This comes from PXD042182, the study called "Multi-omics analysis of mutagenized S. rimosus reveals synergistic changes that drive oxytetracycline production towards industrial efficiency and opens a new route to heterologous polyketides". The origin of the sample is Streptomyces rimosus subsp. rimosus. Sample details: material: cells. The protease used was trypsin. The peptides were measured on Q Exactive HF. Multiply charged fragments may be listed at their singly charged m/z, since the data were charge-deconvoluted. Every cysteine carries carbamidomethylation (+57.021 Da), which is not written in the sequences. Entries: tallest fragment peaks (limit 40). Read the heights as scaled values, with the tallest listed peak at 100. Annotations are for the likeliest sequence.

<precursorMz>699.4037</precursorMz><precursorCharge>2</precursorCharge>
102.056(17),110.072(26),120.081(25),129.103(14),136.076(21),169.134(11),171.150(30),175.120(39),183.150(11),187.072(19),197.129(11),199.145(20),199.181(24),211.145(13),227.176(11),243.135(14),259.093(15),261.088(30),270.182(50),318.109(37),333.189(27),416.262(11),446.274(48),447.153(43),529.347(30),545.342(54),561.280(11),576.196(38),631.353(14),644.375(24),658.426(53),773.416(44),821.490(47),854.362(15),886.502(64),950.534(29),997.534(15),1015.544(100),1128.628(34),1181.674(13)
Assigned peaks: {"y1 +R": 175.120, "y4 +AAV": 416.262, "y5 +I": 529.347, "y6 +D": 644.375, "y7 +E": 773.416, "y8 +L": 886.502, "y9 +E": 1015.544, "y10 +I": 1128.628, "b3 +VGL": 270.182, "y9-H2O": 997.534, "a2": 129.103, "immonium E": 102.056}
Ranking:
1) VGLIELEDIAAVR [very strong, 99%]
Molecular formula: C62H108N16O20
Calculated monoisotopic mass: 1396.7926 Da
Protein match: Prolyl endopeptidase (SRIMR7_18080, A0ABY3Z171)
Protein's organism: Streptomyces rimosus
Precursor neutral mass: 1396.793 Da